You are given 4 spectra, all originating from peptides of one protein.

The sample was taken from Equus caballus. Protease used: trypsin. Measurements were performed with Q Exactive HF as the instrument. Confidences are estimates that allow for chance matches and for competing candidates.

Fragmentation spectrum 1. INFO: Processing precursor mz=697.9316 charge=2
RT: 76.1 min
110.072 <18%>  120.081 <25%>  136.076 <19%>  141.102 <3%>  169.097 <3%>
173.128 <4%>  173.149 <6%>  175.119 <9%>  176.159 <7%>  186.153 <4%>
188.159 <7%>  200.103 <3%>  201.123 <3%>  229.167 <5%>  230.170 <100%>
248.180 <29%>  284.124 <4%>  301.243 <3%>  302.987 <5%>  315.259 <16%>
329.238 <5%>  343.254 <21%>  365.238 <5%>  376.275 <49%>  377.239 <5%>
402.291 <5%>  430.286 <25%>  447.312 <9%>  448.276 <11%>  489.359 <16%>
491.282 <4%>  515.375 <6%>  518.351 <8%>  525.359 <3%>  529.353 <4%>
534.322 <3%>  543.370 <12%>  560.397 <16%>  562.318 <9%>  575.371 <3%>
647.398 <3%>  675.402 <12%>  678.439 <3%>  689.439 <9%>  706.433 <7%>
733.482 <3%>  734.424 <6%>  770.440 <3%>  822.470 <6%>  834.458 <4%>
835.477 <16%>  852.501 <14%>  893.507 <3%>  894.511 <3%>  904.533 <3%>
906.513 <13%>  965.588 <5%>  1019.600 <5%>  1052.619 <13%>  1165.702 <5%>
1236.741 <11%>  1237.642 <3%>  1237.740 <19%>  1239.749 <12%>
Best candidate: [TMT6plex]-LSIYEALK[TMT6plex]
Conf.: 99%
Competing matches: n/a
Assigned peaks:
110.072 <18%>[?]  120.081 <25%>[?]  136.076 <19%>[Y immonium]  141.102 <3%>[?]  169.097 <3%>[?]
173.128 <4%>[internal SI-28]  173.149 <6%>[?]  175.119 <9%>[?]  176.159 <7%>[?]  186.153 <4%>[?]
188.159 <7%>[?]  200.103 <3%>[?]  201.123 <3%>[internal SI]  229.167 <5%>[?]  230.170 <100%>[intact tag]
248.180 <29%>[?]  284.124 <4%>[?]  301.243 <3%>[?]  302.987 <5%>[?]  315.259 <16%>[a1]
329.238 <5%>[?]  343.254 <21%>[b1]  365.238 <5%>[?]  376.275 <49%>[y1]  377.239 <5%>[?]
402.291 <5%>[a2]  430.286 <25%>[b2]  447.312 <9%>[?]  448.276 <11%>[?]  489.359 <16%>[y2]
491.282 <4%>[?]  515.375 <6%>[a3]  518.351 <8%>[?]  525.359 <3%>[b3-18]  529.353 <4%>[?]
534.322 <3%>[?]  543.370 <12%>[b3]  560.397 <16%>[y3]  562.318 <9%>[?]  575.371 <3%>[?]
647.398 <3%>[?]  675.402 <12%>[?]  678.439 <3%>[a4]  689.439 <9%>[y4]  706.433 <7%>[b4]
733.482 <3%>[?]  734.424 <6%>[?]  770.440 <3%>[?]  822.470 <6%>[?]  834.458 <4%>[?]
835.477 <16%>[b5]  852.501 <14%>[y5]  893.507 <3%>[?]  894.511 <3%>[?]  904.533 <3%>[?]
906.513 <13%>[b6]  965.588 <5%>[y6]  1019.600 <5%>[b7]  1052.619 <13%>[y7]  1165.702 <5%>[?]
1236.741 <11%>[?]  1237.642 <3%>[?]  1237.740 <19%>[?]  1239.749 <12%>[?]
Probable co-eluting peptide: [TMT6plex]-FNALFAQGNYSEAAK[TMT6plex], charge 3, m/z 697.04; its peaks: y2 = 447.312 | b2 = 491.282 | y3 = 518.351 | b3 = 562.318 | b4 = 675.402 | y5 = 734.424 | b5 = 822.470 | b6 = 893.507

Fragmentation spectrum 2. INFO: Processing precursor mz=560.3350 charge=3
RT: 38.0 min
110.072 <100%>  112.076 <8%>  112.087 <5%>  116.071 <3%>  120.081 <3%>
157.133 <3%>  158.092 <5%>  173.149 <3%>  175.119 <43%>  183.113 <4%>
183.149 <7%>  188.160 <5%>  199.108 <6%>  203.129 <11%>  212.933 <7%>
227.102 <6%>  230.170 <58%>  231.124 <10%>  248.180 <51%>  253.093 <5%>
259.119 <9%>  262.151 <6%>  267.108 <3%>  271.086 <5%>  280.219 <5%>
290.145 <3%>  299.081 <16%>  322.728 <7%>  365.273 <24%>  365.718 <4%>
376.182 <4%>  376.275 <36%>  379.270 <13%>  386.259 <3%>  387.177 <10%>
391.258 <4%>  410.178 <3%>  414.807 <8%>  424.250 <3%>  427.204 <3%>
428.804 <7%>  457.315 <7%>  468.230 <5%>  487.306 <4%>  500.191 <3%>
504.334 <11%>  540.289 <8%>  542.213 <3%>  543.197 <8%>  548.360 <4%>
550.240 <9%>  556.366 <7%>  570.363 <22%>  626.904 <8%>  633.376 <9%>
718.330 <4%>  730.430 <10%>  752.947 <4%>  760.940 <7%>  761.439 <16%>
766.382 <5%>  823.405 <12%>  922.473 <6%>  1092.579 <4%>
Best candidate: [TMT6plex]-K[TMT6plex]GLVGPELHDR
Conf.: 99%
Competing matches: n/a
Assigned peaks:
110.072 <100%>[H immonium]  112.076 <8%>[?]  112.087 <5%>[R-17 immonium]  116.071 <3%>[?]  120.081 <3%>[?]
157.133 <3%>[?]  158.092 <5%>[y1-17]  173.149 <3%>[?]  175.119 <43%>[y1]  183.113 <4%>[?]
183.149 <7%>[?]  188.160 <5%>[?]  199.108 <6%>[?]  203.129 <11%>[?]  212.933 <7%>[?]
227.102 <6%>[?]  230.170 <58%>[intact tag]  231.124 <10%>[?]  248.180 <51%>[?]  253.093 <5%>[?]
259.119 <9%>[?]  262.151 <6%>[?]  267.108 <3%>[?]  271.086 <5%>[?]  280.219 <5%>[?]
290.145 <3%>[y2]  299.081 <16%>[?]  322.728 <7%>[b2^2+]  365.273 <24%>[?]  365.718 <4%>[?]
376.182 <4%>[?]  376.275 <36%>[?]  379.270 <13%>[b3^2+]  386.259 <3%>[?]  387.177 <10%>[?]
391.258 <4%>[?]  410.178 <3%>[y3-17]  414.807 <8%>[?]  424.250 <3%>[?]  427.204 <3%>[y3]
428.804 <7%>[b4^2+]  457.315 <7%>[b5^2+]  468.230 <5%>[?]  487.306 <4%>[?]  500.191 <3%>[?]
504.334 <11%>[?]  540.289 <8%>[y4]  542.213 <3%>[?]  543.197 <8%>[?]  548.360 <4%>[?]
550.240 <9%>[?]  556.366 <7%>[?]  570.363 <22%>[b7^2+]  626.904 <8%>[b8^2+]  633.376 <9%>[?]
718.330 <4%>[?]  730.430 <10%>[?]  752.947 <4%>[b10^2+]  760.940 <7%>[?]  761.439 <16%>[?]
766.382 <5%>[y6]  823.405 <12%>[y7]  922.473 <6%>[y8]  1092.579 <4%>[y10]

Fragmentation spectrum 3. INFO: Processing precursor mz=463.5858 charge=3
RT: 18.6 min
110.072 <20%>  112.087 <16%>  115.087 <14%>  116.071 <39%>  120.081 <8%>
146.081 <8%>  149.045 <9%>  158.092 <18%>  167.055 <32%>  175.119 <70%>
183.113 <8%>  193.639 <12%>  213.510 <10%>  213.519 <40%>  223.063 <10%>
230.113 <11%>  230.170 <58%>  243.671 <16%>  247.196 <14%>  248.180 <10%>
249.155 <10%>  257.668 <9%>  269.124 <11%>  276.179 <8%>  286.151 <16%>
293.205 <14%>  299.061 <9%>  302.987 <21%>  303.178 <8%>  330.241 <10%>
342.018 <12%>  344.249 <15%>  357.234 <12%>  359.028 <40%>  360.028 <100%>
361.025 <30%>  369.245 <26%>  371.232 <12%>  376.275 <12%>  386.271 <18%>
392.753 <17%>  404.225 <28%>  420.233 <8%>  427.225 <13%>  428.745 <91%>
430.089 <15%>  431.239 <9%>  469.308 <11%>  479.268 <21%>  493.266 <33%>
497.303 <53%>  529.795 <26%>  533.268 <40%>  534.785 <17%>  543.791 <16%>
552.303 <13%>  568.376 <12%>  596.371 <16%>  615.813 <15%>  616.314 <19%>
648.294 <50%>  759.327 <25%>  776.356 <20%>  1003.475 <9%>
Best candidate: [TMT6plex]-RQVQDETQR
Conf.: 99%
Competing matches: n/a
Assigned peaks:
110.072 <20%>[?]  112.087 <16%>[R-17 immonium]  115.087 <14%>[?]  116.071 <39%>[?]  120.081 <8%>[?]
146.081 <8%>[?]  149.045 <9%>[?]  158.092 <18%>[y1-17]  167.055 <32%>[?]  175.119 <70%>[y1]
183.113 <8%>[?]  193.639 <12%>[b1^2+]  213.510 <10%>[?]  213.519 <40%>[?]  223.063 <10%>[?]
230.113 <11%>[internal TQ]  230.170 <58%>[intact tag]  243.671 <16%>[?]  247.196 <14%>[?]  248.180 <10%>[?]
249.155 <10%>[b2-17^2+]  257.668 <9%>[b2^2+]  269.124 <11%>[?]  276.179 <8%>[?]  286.151 <16%>[y2-17]
293.205 <14%>[?]  299.061 <9%>[?]  302.987 <21%>[?]  303.178 <8%>[y2]  330.241 <10%>[?]
342.018 <12%>[?]  344.249 <15%>[?]  357.234 <12%>[?]  359.028 <40%>[?]  360.028 <100%>[?]
361.025 <30%>[?]  369.245 <26%>[?]  371.232 <12%>[b4^2+]  376.275 <12%>[?]  386.271 <18%>[b1]
392.753 <17%>[?]  404.225 <28%>[y3]  420.233 <8%>[b5-17^2+]  427.225 <13%>[?]  428.745 <91%>[b5^2+]
430.089 <15%>[?]  431.239 <9%>[?]  469.308 <11%>[?]  479.268 <21%>[?]  493.266 <33%>[b6^2+]
497.303 <53%>[b2-17]  529.795 <26%>[?]  533.268 <40%>[y4]  534.785 <17%>[b7-18^2+]  543.791 <16%>[b7^2+]
552.303 <13%>[?]  568.376 <12%>[?]  596.371 <16%>[b3-17]  615.813 <15%>[?]  616.314 <19%>[?]
648.294 <50%>[y5]  759.327 <25%>[y6-17]  776.356 <20%>[y6]  1003.475 <9%>[y8]

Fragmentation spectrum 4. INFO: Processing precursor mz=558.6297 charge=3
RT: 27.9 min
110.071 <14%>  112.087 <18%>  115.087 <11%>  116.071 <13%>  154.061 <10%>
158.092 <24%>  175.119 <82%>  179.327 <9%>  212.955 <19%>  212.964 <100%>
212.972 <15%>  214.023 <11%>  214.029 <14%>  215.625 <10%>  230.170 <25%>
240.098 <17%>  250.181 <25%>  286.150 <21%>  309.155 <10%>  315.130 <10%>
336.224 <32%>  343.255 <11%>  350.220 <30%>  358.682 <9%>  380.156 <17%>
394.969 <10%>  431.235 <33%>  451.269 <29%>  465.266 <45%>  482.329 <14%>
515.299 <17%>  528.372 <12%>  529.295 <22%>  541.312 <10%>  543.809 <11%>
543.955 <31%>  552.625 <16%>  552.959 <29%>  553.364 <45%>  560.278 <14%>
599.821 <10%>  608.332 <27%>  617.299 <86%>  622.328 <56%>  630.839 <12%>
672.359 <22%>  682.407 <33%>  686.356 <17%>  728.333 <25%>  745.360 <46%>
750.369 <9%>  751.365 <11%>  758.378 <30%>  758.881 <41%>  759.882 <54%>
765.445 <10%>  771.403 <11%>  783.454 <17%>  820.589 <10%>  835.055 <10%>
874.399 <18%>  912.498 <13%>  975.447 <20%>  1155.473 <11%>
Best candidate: [TMT6plex]-LRAETEQGEQQR
Conf.: 99%
Competing matches: n/a
Assigned peaks:
110.071 <14%>[?]  112.087 <18%>[R-17 immonium]  115.087 <11%>[?]  116.071 <13%>[?]  154.061 <10%>[?]
158.092 <24%>[y1-17]  175.119 <82%>[y1]  179.327 <9%>[?]  212.955 <19%>[?]  212.964 <100%>[?]
212.972 <15%>[?]  214.023 <11%>[?]  214.029 <14%>[?]  215.625 <10%>[?]  230.170 <25%>[intact tag]
240.098 <17%>[?]  250.181 <25%>[b2^2+]  286.150 <21%>[y2-17]  309.155 <10%>[y5^2+]  315.130 <10%>[internal EQG]
336.224 <32%>[?]  343.255 <11%>[b1]  350.220 <30%>[b4^2+]  358.682 <9%>[?]  380.156 <17%>[?]
394.969 <10%>[?]  431.235 <33%>[y3]  451.269 <29%>[?]  465.266 <45%>[b6^2+]  482.329 <14%>[b2-17]
515.299 <17%>[?]  528.372 <12%>[?]  529.295 <22%>[b7^2+]  541.312 <10%>[?]  543.809 <11%>[?]
543.955 <31%>[?]  552.625 <16%>[precursor-18^3+]  552.959 <29%>[precursor-17^3+]  553.364 <45%>[b3-17]  560.278 <14%>[y4]
599.821 <10%>[?]  608.332 <27%>[?]  617.299 <86%>[y5]  622.328 <56%>[b9^2+]  630.839 <12%>[?]
672.359 <22%>[?]  682.407 <33%>[b4-17]  686.356 <17%>[b10^2+]  728.333 <25%>[y6-17]  745.360 <46%>[y6]
750.369 <9%>[?]  751.365 <11%>[?]  758.378 <30%>[?]  758.881 <41%>[?]  759.882 <54%>[?]
765.445 <10%>[?]  771.403 <11%>[?]  783.454 <17%>[b5-17]  820.589 <10%>[?]  835.055 <10%>[?]
874.399 <18%>[y7]  912.498 <13%>[b6-17]  975.447 <20%>[y8]  1155.473 <11%>[?]

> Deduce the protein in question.
Plectin (PLEC, A0A9L0RSR0).